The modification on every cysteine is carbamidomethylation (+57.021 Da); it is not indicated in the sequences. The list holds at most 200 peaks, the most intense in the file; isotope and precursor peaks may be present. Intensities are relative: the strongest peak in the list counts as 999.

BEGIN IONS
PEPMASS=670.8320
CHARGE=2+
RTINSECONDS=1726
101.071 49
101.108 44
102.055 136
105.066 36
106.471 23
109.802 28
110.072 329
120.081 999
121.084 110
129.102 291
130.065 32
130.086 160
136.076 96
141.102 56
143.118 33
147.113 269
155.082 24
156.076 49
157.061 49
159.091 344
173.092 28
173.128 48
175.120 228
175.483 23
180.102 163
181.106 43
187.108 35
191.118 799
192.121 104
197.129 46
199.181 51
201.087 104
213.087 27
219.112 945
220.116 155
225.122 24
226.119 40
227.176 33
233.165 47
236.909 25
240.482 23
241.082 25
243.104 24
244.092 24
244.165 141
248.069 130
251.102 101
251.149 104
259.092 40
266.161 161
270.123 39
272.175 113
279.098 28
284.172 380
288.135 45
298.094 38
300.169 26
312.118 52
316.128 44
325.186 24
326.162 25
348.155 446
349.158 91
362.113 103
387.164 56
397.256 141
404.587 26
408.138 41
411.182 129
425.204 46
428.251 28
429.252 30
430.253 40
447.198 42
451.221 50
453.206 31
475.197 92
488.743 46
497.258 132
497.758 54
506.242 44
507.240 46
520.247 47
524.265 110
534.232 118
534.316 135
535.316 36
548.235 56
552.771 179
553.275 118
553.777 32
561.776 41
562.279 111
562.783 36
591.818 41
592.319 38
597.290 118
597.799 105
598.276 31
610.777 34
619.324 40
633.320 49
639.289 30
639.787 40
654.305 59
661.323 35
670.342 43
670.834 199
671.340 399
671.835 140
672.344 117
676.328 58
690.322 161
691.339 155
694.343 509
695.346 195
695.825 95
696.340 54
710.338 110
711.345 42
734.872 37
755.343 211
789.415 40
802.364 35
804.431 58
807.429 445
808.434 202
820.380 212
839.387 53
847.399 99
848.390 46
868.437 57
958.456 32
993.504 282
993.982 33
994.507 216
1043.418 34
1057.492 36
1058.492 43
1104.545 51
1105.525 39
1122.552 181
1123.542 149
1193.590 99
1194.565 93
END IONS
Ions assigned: 101.108 immonium K; 102.055 immonium E; 110.072 immonium H; 120.081 immonium F; 121.084 immonium F M+1; 129.102 y1-H2O; 130.086 y1-NH3; 147.113 y1; 159.091 immonium W; 173.092 internal AE-CO; 191.118 a2; 192.121 a2 M+1; 201.087 internal AE; 219.112 b2; 220.116 b2 M+1; 251.149 internal HL; 266.161 y2-H2O; 272.175 internal WI-CO; 284.172 y2; 288.135 internal EW-CO; 298.094 internal CH; 300.169 internal WI; 316.128 internal EW; 348.155 b3; 349.158 b3 M+1; 387.164 internal AEW; 397.256 y3; 411.182 internal ICH; 488.743 y7-NH3^2; 497.258 y7^2; 497.758 y7^2 M+1; 506.242 a4; 520.247 b8-H2O^2; 524.265 internal ICHL; 534.232 b4; 534.316 y4; 535.316 y4 M+1; 548.235 internal CHLH; 552.771 y8-H2O^2; 553.275 y8-H2O^2 M+1; 553.777 y8-H2O^2 M+2; 561.776 y8^2; 670.834 parent^2; 694.343 y5; 695.346 y5 M+1; 807.429 y6; 808.434 y6 M+1; 993.504 y7; 994.507 y7 M+1; 1057.492 b8; 1058.492 b8 M+1; 1104.545 y8-H2O; 1105.525 y8-NH3; 1122.552 y8; 1193.590 y9
Peptide: FAEWICHLHK, probability 99%
Modifications: only the fixed ones
Chemical formula: C63H89N17O14S
Error: -0.1 ppm
Intensity explained: 63%
Cleavages seen: 9 of 9
Species: Homo sapiens
Residues whose order the peaks leave open: none

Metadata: Sample organism: Homo sapiens. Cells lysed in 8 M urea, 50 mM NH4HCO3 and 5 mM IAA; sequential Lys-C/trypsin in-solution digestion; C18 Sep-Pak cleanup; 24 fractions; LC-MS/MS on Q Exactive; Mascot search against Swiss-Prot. Conditions of this sample: run type: fraction series; strain: Hep3B; material: cells; health: hepatocellular carcinoma; method: Q Exactive, data-dependent LC-MS/MS; fraction: fraction 17. Note that fragmentation was by HCD.